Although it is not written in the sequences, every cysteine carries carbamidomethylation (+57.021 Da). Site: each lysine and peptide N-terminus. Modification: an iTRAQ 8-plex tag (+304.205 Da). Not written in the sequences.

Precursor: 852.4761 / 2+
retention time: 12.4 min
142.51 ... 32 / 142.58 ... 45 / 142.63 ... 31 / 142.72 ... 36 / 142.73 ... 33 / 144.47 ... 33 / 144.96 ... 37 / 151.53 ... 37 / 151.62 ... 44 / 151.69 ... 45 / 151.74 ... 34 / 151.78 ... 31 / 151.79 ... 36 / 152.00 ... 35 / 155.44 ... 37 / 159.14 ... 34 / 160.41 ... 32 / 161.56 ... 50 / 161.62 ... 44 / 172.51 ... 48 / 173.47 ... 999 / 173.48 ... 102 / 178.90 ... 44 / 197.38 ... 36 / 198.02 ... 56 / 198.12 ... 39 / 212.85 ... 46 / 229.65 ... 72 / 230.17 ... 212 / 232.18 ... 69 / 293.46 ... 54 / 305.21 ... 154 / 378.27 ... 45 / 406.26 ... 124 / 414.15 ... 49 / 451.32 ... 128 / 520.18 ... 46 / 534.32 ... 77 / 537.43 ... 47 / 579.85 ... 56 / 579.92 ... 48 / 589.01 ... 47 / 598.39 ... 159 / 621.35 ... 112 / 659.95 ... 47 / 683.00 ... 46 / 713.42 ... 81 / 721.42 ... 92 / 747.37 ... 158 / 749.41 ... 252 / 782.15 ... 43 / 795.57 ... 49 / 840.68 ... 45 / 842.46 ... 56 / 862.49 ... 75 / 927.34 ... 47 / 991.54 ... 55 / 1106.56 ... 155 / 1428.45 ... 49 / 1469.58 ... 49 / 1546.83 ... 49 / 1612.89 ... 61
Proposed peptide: TQSQIEDFK (0.99)
Modifications: only the fixed ones
Elemental formula: C61[13C]14H122N18[15N]2O24
Precursor error: +1.5 ppm
Share of listed intensity explained: 31%
Backbone bonds with an ion: 8 of 8
From protein: External NADH-ubiquinone oxidoreductase 1, mitochondrial (NDE1, P40215)
Location: 482-490
Observed mass: 1702.938 Da
Residues the ladder does not order: none
What each peak is:
m/z 305.21: whole tag
m/z 378.27: a1
m/z 406.26: b1
m/z 451.32: y1
m/z 534.32: b2
m/z 598.39: y2
m/z 621.35: b3
m/z 713.42: y3
m/z 721.42: a4
m/z 749.41: b4
m/z 842.46: y4
m/z 862.49: b5
m/z 991.54: b6
m/z 1106.56: b7

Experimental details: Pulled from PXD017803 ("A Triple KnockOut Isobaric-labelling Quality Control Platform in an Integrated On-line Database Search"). The material is from Saccharomyces cerevisiae. The protein sample was treated with trypsin for digestion. Fragmented using HCD.